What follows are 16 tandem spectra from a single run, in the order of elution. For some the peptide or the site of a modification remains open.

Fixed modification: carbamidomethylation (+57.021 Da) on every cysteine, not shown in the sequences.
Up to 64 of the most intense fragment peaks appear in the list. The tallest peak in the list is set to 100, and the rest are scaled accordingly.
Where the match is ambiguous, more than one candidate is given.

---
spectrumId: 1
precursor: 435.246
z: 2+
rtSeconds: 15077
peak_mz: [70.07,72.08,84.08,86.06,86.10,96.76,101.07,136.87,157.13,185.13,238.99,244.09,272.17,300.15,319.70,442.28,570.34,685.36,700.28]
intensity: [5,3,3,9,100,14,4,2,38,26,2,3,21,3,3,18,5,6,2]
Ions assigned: 272.17 is y2, 442.28 is y4, 570.34 is y5, 685.36 is y6, 185.13 is b2, 300.15 is b3, 157.13 is a2, 244.09 is internal-DQ, 70.07 is imm P, 86.10 is imm L/I, 101.07 is imm Q
Sequence: LADQGIPR (99%)

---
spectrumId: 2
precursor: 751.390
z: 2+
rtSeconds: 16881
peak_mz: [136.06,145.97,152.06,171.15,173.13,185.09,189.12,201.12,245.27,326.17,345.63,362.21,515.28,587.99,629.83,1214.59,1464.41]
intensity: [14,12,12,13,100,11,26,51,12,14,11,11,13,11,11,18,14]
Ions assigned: 189.12 is y2, 201.12 is b2, 515.28 is b5, 1214.59 is b11, 173.13 is a2, 326.17 is internal-PEV
Sequence: TVSNIEEKSPEVVA (90%)

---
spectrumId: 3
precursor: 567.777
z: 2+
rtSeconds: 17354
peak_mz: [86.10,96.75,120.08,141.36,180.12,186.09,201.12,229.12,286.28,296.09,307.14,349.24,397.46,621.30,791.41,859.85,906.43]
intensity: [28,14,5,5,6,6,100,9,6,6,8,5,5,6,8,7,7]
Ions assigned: 307.14 is y2, 621.30 is y5, 791.41 is y7, 906.43 is y8, 229.12 is b2, 201.12 is a2, 86.10 is imm L/I
Sequence: DIDGINSLCK (90%)

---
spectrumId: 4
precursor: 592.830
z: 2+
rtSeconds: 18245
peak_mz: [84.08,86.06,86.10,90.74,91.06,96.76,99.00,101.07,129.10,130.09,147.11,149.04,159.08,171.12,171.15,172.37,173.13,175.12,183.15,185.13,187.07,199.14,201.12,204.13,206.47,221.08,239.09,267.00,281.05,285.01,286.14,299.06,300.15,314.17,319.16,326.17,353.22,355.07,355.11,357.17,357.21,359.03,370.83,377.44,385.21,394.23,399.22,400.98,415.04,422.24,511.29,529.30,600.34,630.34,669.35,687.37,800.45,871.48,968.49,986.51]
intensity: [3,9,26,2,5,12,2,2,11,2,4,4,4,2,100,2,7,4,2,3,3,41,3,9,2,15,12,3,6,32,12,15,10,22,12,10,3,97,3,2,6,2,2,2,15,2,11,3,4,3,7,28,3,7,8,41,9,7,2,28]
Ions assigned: 147.11 is y1, 204.13 is y2, 319.16 is y3, 529.30 is y5, 630.34 is y6, 687.37 is y7, 800.45 is y8, 871.48 is y9, 986.51 is y10, 199.14 is b2, 314.17 is b3, 385.21 is b4, 129.10 is y1-H2O, 130.09 is y1-NH3, 511.29 is y5-H2O, 669.35 is y7-H2O, 968.49 is y10-H2O, 171.15 is a2, 357.21 is a4, 159.08 is internal-GT, 185.13 is internal-AL, 187.07 is internal-DA, 286.14 is internal-VDA, 300.15 is internal-DAL, 326.17 is internal-PID, 357.17 is internal-DALG, 399.22 is internal-VDAL, 84.08 is imm K-NH3, 86.10 is imm L/I
Sequence: VVDALGTPIDGK (99%)

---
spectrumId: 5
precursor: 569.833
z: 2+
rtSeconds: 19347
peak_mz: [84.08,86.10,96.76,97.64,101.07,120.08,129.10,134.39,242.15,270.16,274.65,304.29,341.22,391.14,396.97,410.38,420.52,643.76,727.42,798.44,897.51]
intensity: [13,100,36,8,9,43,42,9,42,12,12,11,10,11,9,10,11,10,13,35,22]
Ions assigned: 798.44 is y8, 897.51 is y9, 242.15 is b2, 341.22 is b3, 86.10 is imm L/I, 101.07 is imm Q
Sequence: LQVAGEVPGLR (90%)

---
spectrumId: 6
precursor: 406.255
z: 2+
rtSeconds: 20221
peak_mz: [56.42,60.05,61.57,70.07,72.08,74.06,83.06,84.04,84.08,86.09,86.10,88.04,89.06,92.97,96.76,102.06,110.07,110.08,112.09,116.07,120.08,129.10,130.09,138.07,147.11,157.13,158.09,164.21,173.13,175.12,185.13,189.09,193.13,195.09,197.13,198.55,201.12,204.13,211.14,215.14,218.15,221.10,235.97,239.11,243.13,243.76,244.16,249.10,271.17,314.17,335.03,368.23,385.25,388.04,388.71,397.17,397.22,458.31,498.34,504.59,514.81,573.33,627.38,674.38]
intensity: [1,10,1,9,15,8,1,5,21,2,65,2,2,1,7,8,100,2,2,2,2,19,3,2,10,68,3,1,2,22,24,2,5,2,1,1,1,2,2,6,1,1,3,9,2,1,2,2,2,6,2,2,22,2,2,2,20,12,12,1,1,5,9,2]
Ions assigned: 175.12 is y1, 385.25 is y3, 498.34 is y4, 243.13 is b2, 314.17 is b3, 158.09 is y1-NH3, 271.17 is y2-NH3, 368.23 is y3-NH3, 215.14 is a2, 70.07 is imm P, 84.04 is imm E-H2O, 86.10 is imm L/I, 102.06 is imm E, 112.09 is imm R-NH3
Sequence: IEALPIR (70%); something unlisted (30%)

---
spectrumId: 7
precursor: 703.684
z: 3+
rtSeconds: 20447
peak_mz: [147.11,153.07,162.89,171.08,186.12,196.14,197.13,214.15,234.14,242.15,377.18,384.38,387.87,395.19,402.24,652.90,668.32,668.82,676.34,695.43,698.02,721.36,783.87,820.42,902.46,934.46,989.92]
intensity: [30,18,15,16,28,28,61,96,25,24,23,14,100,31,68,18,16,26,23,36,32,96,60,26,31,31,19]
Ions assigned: 147.11 is y1, 234.14 is y2, 402.24 is y4, 668.82 is y12^2+, 783.87 is y14^2+, 934.46 is y17^2+, 242.15 is b2, 395.19 is y7-NH3^2+, 214.15 is a2, 698.02 is precursor-NH3^3+
Sequence: QLSTLTEQLDSSEKM[Oxidation]PASK (90%)

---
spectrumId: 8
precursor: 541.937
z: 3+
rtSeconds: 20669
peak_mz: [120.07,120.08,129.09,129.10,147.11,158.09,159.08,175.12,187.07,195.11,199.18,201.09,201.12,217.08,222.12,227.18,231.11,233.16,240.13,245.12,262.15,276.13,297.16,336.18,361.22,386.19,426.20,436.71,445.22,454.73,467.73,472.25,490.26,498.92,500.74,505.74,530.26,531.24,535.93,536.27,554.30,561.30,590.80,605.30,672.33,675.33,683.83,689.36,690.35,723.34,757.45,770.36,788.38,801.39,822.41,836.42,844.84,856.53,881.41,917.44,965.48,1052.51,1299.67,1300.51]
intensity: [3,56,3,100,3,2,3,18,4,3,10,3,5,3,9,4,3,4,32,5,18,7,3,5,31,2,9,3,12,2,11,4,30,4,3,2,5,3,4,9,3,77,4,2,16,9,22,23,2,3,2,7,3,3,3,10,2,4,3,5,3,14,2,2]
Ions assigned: 175.12 is y1, 262.15 is y2, 361.22 is y3, 490.26 is y4, 561.30 is y5, 689.36 is y6, 836.42 is y7, 965.48 is y8, 1052.51 is y9, 590.80 is y10^2+, 683.83 is y12^2+, 498.92 is y13^3+, 788.38 is b7, 158.09 is y1-NH3, 245.12 is y2-NH3, 472.25 is y4-H2O, 672.33 is y6-NH3, 336.18 is y6-H2O^2+, 240.13 is b2-H2O, 297.16 is b3-H2O, 426.20 is b4-H2O, 554.30 is b5-H2O, 917.44 is b8-H2O, 535.93 is precursor-H2O^3+, 159.08 is internal-GE-CO, 187.07 is internal-GE, 201.09 is internal-AE, 217.08 is internal-SE, 276.13 is internal-FQ, 120.08 is imm F
Sequence: EKGEKSEFQAEVSR (99%)

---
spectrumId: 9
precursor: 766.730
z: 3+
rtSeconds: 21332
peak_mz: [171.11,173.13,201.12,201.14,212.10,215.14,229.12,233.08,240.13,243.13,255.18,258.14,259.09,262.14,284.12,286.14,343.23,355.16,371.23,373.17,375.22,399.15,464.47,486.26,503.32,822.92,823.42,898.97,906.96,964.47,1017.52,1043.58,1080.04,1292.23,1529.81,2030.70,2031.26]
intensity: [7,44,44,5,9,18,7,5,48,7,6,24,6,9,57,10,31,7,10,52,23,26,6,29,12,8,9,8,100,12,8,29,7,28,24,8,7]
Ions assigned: 262.14 is y2, 375.22 is y3, 503.32 is y4, 1043.58 is y10, 1529.81 is y14, 822.92 is y15^2+, 906.96 is y17^2+, 964.47 is y18^2+, 201.12 is b2, 258.14 is b3, 371.23 is b4, 486.26 is b5, 240.13 is b3-H2O, 173.13 is a2, 343.23 is a4, 171.11 is internal-GL, 212.10 is internal-PN, 229.12 is internal-LD, 284.12 is internal-DPA, 286.14 is internal-GLD, 373.17 is internal-SGLD, 399.15 is internal-DPAD, 823.42 is y15^2+ isotope
Sequence: ISGLDPADPNFQGQANAVKLDK (90%)

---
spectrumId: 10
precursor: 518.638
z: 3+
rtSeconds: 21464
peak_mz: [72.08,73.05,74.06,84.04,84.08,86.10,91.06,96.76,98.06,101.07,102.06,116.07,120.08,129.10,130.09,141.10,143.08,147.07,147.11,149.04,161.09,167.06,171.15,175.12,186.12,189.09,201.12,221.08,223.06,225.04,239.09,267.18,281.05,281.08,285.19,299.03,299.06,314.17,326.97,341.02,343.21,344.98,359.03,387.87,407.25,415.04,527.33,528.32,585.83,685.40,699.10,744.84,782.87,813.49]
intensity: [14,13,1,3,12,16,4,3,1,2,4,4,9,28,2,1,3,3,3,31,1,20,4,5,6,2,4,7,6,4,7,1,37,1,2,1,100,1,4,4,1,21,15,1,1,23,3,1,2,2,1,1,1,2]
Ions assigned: 175.12 is y1, 343.21 is y3, 527.33 is y5, 813.49 is y8, 407.25 is y8^2+, 528.32 is y10^2+, 585.83 is y11^2+, 186.12 is b2, 285.19 is b3, 267.18 is b3-H2O, 72.08 is imm V, 74.06 is imm T, 84.04 is imm E-H2O, 84.08 is imm K-NH3, 86.10 is imm L/I, 102.06 is imm E
Sequence: GKVVDIETGKALPAR (90%)

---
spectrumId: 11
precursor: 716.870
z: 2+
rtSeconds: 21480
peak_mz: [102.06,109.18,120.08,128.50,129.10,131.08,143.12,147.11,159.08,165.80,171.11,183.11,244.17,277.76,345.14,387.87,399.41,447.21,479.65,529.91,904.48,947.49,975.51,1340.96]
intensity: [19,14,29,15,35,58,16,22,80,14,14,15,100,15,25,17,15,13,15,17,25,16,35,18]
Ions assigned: 147.11 is y1, 244.17 is y2, 904.48 is y8, 975.51 is y9, 159.08 is b2, 345.14 is b4, 129.10 is y1-H2O, 131.08 is a2, 143.12 is internal-GI-CO, 171.11 is internal-GI, 102.06 is imm E, 120.08 is imm F
Sequence: SAEGIAVDEFGLPK (90%)

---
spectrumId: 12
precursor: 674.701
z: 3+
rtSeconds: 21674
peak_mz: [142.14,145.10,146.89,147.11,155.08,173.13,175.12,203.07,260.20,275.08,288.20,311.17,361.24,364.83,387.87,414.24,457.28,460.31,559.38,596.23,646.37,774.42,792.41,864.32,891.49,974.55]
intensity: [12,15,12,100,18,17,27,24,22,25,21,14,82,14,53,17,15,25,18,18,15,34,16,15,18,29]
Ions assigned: 147.11 is y1, 260.20 is y2, 361.24 is y3, 460.31 is y4, 559.38 is y5, 457.28 is b4, 891.49 is b8, 774.42 is b7-H2O, 203.07 is internal-SD
Sequence: KSQIFSTVSDNQQVVTIK (90%)

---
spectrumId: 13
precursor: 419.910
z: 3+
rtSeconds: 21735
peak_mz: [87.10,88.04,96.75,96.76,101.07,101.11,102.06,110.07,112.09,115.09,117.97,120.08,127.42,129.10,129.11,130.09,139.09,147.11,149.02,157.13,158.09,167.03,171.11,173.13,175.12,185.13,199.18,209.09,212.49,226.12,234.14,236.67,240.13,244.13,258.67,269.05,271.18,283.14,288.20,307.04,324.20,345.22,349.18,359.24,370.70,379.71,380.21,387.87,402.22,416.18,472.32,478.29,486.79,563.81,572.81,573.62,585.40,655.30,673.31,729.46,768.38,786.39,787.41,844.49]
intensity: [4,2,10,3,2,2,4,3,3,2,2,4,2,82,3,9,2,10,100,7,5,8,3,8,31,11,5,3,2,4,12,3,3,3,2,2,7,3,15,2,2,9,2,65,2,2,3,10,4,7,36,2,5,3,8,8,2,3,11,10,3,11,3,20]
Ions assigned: 175.12 is y1, 288.20 is y2, 359.24 is y3, 472.32 is y4, 236.67 is y4^2+, 585.40 is y5, 729.46 is y7, 844.49 is y8, 486.79 is y9^2+, 572.81 is y11^2+, 171.11 is b2, 673.31 is b7, 786.39 is b8, 158.09 is y1-NH3, 271.18 is y2-NH3, 478.29 is y9-NH3^2+, 563.81 is y11-H2O^2+, 655.30 is b7-H2O, 768.38 is b8-H2O, 416.18 is internal-GDKD, 88.04 is imm D, 101.11 is imm K, 112.09 is imm R-NH3, 129.11 is imm R
Sequence: IGDKDGSLIALR (99%)

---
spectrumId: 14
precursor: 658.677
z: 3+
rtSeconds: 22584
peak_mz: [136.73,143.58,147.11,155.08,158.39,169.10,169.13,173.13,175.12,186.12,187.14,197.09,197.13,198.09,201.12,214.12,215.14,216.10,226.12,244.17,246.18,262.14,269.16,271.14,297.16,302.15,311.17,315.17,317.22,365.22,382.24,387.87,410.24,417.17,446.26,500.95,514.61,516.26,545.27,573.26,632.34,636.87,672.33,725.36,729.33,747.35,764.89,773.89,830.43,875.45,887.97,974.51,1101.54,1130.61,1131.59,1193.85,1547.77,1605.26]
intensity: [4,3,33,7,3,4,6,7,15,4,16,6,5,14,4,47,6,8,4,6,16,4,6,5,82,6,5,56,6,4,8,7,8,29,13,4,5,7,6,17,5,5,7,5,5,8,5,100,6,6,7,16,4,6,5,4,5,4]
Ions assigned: 147.11 is y1, 246.18 is y2, 317.22 is y3, 446.26 is y4, 747.35 is y7, 875.45 is y8, 974.51 is y9, 1130.61 is y11, 725.36 is y14^2+, 773.89 is y15^2+, 830.43 is y16^2+, 214.12 is b2, 315.17 is b3, 764.89 is b15^2+, 197.09 is b2-NH3, 297.16 is b3-H2O, 410.24 is b4-H2O, 186.12 is a2, 155.08 is internal-PG, 187.14 is internal-TI-CO, 197.13 is internal-TI-H2O, 198.09 is internal-NT-H2O, 215.14 is internal-TI, 216.10 is internal-NT, 302.15 is internal-PGF, 417.17 is internal-PGFD, 573.26 is internal-PGFDGV
Sequence: VNTIPGFDGVVKDADEAVK (99%)

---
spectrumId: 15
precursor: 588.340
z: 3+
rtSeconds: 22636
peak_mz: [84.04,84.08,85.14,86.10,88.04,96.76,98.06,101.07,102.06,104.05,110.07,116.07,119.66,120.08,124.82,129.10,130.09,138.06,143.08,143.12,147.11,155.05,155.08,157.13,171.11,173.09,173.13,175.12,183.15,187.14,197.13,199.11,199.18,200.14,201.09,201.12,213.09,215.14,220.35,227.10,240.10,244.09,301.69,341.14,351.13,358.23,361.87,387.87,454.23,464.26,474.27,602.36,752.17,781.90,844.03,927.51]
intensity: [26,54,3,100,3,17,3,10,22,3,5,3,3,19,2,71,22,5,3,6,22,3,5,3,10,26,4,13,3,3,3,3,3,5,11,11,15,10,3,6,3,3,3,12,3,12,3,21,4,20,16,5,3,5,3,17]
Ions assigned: 175.12 is y1, 474.27 is y4, 602.36 is y5, 301.69 is y5^2+, 358.23 is y6^2+, 927.51 is y8, 464.26 is y8^2+, 454.23 is b4, 183.15 is a2, 341.14 is internal-PEN, 84.04 is imm E-H2O, 84.08 is imm K-NH3, 86.10 is imm L/I, 88.04 is imm D, 102.06 is imm E
Sequence: LPENIVAVPDIKEAVR (90%)

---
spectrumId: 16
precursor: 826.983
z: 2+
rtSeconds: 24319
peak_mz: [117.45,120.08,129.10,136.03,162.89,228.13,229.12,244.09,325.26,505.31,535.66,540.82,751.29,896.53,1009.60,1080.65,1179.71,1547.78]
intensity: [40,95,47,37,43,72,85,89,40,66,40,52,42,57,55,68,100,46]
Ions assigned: 896.53 is b8, 1009.60 is b9, 505.31 is b9^2+, 1080.65 is b10, 540.82 is b10^2+, 1179.71 is b11, 228.13 is y2-H2O, 229.12 is y2-NH3, 244.09 is internal-DQ
Sequence: LARIEIEAIAVLDQV (90%)

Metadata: The sample under study is from Trichoplax sp. H2. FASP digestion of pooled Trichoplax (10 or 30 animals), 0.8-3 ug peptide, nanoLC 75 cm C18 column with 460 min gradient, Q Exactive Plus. Experimental condition: material: whole animals. Proteins were cut into peptides with trypsin. These are HCD spectra.